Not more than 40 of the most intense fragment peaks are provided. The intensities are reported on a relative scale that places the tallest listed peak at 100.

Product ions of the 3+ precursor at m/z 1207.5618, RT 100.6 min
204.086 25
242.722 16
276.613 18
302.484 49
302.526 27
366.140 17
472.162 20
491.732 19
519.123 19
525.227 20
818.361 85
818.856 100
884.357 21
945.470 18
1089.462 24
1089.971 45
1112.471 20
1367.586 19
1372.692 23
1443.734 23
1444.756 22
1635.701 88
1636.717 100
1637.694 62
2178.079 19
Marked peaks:
  884.357 y7
  1112.471 y9
  1367.586 y12
  1635.701 y16
  818.361 y16 2+
  1089.462 y22 2+
  1372.692 b15
  1443.734 b16
  818.856 y16 2+ isotope
  1089.971 y22 2+ isotope
  1636.717 y16 isotope
Best match: LASPSGSTSSGLEVVAPEGTSAPGGGPGTLDDSATIC[+119.0041]R [doubtful, 35%]; or anything else [leaning, 65%]
Neutral mass: 3619.664 Da

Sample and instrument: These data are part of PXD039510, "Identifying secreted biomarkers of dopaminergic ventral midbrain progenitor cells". Sample species: Homo sapiens. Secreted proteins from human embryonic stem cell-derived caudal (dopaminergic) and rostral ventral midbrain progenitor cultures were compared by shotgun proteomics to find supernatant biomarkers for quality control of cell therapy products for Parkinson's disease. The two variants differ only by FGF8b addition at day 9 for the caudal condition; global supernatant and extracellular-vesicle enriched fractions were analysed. Sample details: method: label-free LC-MS/MS, Q Exactive HF-X. The enzyme used for digestion was trypsin. The peptide ions were fragmented by HCD.